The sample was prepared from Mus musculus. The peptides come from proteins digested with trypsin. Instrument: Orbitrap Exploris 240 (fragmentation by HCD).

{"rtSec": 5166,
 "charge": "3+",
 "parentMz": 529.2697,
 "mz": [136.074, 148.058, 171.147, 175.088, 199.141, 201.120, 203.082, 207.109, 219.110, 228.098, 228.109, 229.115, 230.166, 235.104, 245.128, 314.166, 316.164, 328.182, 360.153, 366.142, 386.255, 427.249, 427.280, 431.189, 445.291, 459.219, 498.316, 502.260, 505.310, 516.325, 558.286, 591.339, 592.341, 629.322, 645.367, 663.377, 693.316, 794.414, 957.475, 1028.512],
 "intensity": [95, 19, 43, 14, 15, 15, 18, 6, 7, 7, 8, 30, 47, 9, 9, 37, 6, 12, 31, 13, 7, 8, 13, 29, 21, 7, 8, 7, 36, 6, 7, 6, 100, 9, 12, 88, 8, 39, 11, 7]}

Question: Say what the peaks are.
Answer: 148.058 (y1 +E) | 505.310 (y2 +K(tmt)) | 592.341 (y3 +S) | 663.377 (y4 +A) | 794.414 (y5 +M) | 957.475 (y6 +Y) | 1028.512 (y7 +A) | 199.141 (b2 +VV) | 314.166 (b3 +D) | 427.249 (b4 +L) | 558.286 (b5 +M) | 629.322 (b6 +A) | 645.367 (y4-H2O) | 171.147 (a2) | 175.088 (internal MA-CO) | 201.120 (internal DL-CO) | 203.082 (internal MA) | 207.109 (internal AY-CO) | 229.115 (internal DL) | 235.104 (internal AY) | 245.128 (internal LM) | 316.164 (internal LMA) | 328.182 (internal VDL) | 360.153 (internal DLM) | 366.142 (internal MAY) | 427.280 (internal SK(tmt)-H2O) | 431.189 (internal DLMA) | 445.291 (internal SK(tmt)) | 459.219 (internal VDLM) | 498.316 (internal ASK(tmt)-H2O) | 516.325 (internal ASK(tmt)) | 136.074 (imm(Y)) | 230.166 (whole tag)

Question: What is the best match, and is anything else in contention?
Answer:
1. VVDLMAYMASK(tmt)E (confidence 99%)